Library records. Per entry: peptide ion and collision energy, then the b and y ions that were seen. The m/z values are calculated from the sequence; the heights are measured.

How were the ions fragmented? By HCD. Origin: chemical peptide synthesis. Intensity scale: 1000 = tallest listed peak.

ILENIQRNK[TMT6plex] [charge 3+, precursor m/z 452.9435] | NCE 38
(227.175, 50) <b2>
(323.714, 30) <y3 2+>
(376.276, 160) <y1>
(387.743, 60) <y4 2+>
(434.256, 30) <b7 2+>
(444.285, 70) <y5 2+>
(490.319, 130) <y2>
(501.306, 360) <y6 2+>
(565.828, 1000) <y7 2+>
(622.370, 880) <y8 2+>

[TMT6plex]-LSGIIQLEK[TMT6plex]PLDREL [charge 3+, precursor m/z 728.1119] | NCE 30
(132.102, 30) <y1>
(343.254, 290) <b1>
(417.246, 840) <y3>
(430.286, 110) <b2>
(487.308, 160) <b3>
(532.273, 60) <y4>
(550.337, 520) <y7 2+>
(600.392, 480) <b4>
(614.859, 70) <y8 2+>
(671.401, 230) <y9 2+>
(713.476, 330) <b5>
(720.963, 1000) <b9 2+>
(735.430, 150) <y10 2+>
(742.409, 400) <y6>
(769.490, 20) <b10 2+>
(791.972, 90) <y11 2+>
(826.032, 60) <b11 2+>
(841.534, 160) <b6>
(848.514, 40) <y12 2+>
(877.025, 90) <y13 2+>
(883.545, 540) <b12 2+>
(920.541, 240) <y14 2+>
(954.619, 50) <b7>
(1083.661, 130) <b8>
(1099.667, 70) <y7>
(1228.710, 60) <y8>
(1341.794, 40) <y9>

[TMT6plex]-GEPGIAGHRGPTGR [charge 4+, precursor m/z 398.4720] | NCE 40
(175.119, 450) <y1>
(232.140, 70) <y2>
(260.812, 20) <y7 3+>
(287.192, 290) <b1>
(322.185, 50) <y6 2+>
(333.188, 40) <y3>
(390.715, 120) <y7 2+>
(416.234, 1000) <b2>
(419.226, 220) <y8 2+>
(420.233, 40) <b11 3+>
(430.241, 90) <y4>
(454.744, 440) <y9 2+>
(487.262, 500) <y5>
(511.286, 50) <y10 2+>
(513.287, 250) <b3>
(539.797, 90) <y11 2+>
(570.308, 800) <b4>
(683.393, 40) <b5>

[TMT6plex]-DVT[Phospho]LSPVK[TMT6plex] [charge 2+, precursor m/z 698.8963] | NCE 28
(345.197, 190) <b1>
(376.276, 210) <y1>
(444.266, 160) <b2>
(475.344, 20) <y2>
(572.397, 450) <y3>
(625.280, 40) <b3>
(659.429, 1000) <y4>
(738.364, 40) <b4>
(772.513, 320) <y5>
(825.396, 60) <b5>
(1021.517, 30) <b7>
(1052.595, 20) <y7>

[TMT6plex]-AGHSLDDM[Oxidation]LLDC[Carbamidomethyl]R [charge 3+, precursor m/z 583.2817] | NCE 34
(175.119, 100) <y1>
(248.147, 510) <b3 2+>
(291.664, 770) <b4 2+>
(301.207, 50) <b1>
(335.150, 760) <y2>
(348.206, 110) <b5 2+>
(358.229, 170) <b2>
(405.719, 480) <b6 2+>
(450.177, 350) <y3>
(463.232, 1000) <b7 2+>
(495.288, 370) <b3>
(536.750, 550) <b8 2+>
(563.261, 590) <y4>
(582.320, 250) <b4>
(593.292, 100) <b9 2+>
(676.345, 400) <y5>
(695.404, 60) <b5>
(707.348, 50) <b11 2+>
(810.431, 70) <b6>
(823.380, 90) <y6>
(925.458, 60) <b7>
(938.407, 120) <y7>
(1053.434, 180) <y8>

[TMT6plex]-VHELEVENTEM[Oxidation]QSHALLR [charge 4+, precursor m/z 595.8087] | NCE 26
(175.119, 55) <y1>
(233.652, 55) <b2 2+>
(288.203, 36) <y2>
(298.174, 382) <b3 2+>
(305.195, 18) <y5 2+>
(329.239, 18) <b1>
(354.716, 364) <b4 2+>
(401.287, 36) <y3>
(419.237, 1000) <b5 2+>
(466.298, 146) <b2>
(468.771, 309) <b6 2+>
(472.324, 55) <y4>
(486.258, 91) <y8 2+>
(515.256, 73) <y13 3+>
(533.293, 255) <b7 2+>
(550.779, 91) <y9 2+>
(590.314, 109) <b8 2+>
(595.340, 236) <b3>
(601.303, 182) <y10 2+>
(609.383, 55) <y5>
(640.838, 36) <b9 2+>
(658.325, 382) <y11 2+>
(705.359, 36) <b10 2+>
(708.424, 55) <b4>
(722.846, 400) <y12 2+>
(772.380, 309) <y13 2+>
(824.474, 36) <y7>
(836.902, 218) <y14 2+>
(893.444, 36) <y15 2+>
(936.535, 18) <b6>
(971.509, 18) <y8>

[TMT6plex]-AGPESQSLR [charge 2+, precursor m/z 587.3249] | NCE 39
(175.119, 1000) <y1>
(288.203, 80) <y2>
(301.207, 240) <b1>
(358.229, 270) <b2>
(375.235, 40) <y3>
(455.282, 20) <b3>
(503.294, 40) <y4>
(584.324, 410) <b4>
(590.326, 290) <y5>
(671.356, 210) <b5>
(719.368, 30) <y6>
(799.415, 230) <b6>
(816.421, 140) <y7>
(873.442, 280) <y8>
(886.447, 190) <b7>

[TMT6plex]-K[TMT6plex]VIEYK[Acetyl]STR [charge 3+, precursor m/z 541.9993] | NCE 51
(175.119, 1000) <y1>
(276.167, 140) <y2>
(294.218, 600) <b1 2+>
(343.752, 480) <b2 2+>
(363.199, 180) <y3>
(400.294, 420) <b3 2+>
(464.815, 500) <b4 2+>
(533.304, 110) <y4>
(587.428, 220) <b1>
(686.497, 120) <b2>
(696.367, 260) <y5>
(825.410, 100) <y6>
(928.623, 70) <b4>
(938.494, 100) <y7>
(1037.563, 90) <y8>

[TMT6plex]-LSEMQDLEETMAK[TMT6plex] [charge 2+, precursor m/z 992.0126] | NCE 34
(343.254, 810) <b1>
(376.276, 1000) <y1>
(430.286, 340) <b2>
(447.313, 670) <y2>
(559.329, 730) <b3>
(578.353, 370) <y3>
(679.401, 540) <y4>
(690.369, 400) <b4>
(808.444, 370) <y5>
(818.428, 310) <b5>
(933.455, 960) <b6>
(937.486, 270) <y6>
(1046.539, 230) <b7>
(1050.570, 580) <y7>
(1165.597, 210) <y8>
(1175.582, 230) <b8>
(1293.656, 130) <y9>
(1304.624, 190) <b9>
(1405.672, 100) <b10>
(1424.696, 120) <y10>
(1536.712, 60) <b11>
(1553.739, 30) <y11>
(1607.749, 60) <b12>
(1640.771, 130) <y12>

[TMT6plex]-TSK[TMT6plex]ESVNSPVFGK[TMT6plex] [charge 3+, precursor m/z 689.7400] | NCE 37
(331.218, 80) <b1>
(376.276, 170) <y1>
(388.258, 50) <b3 2+>
(388.747, 100) <y5 2+>
(418.250, 30) <b2>
(433.297, 570) <y2>
(452.779, 280) <b4 2+>
(496.295, 480) <b5 2+>
(545.829, 290) <b6 2+>
(580.366, 1000) <y3>
(602.851, 910) <b7 2+>
(646.367, 780) <b8 2+>
(646.856, 330) <y10 2+>
(679.434, 260) <y4>
(694.893, 110) <b9 2+>
(744.427, 290) <b10 2+>
(776.487, 760) <y5>
(817.961, 90) <b11 2+>
(825.485, 30) <y11 2+>
(846.472, 40) <b12 2+>
(863.519, 240) <y6>
(869.001, 110) <y12 2+>
(904.550, 90) <b4>
(977.562, 220) <y7>
(991.582, 80) <b5>
(1076.630, 50) <y8>
(1090.651, 80) <b6>
(1163.662, 70) <y9>
(1204.694, 150) <b7>
(1291.726, 70) <b8>
(1292.705, 90) <y10>
(1487.847, 30) <b10>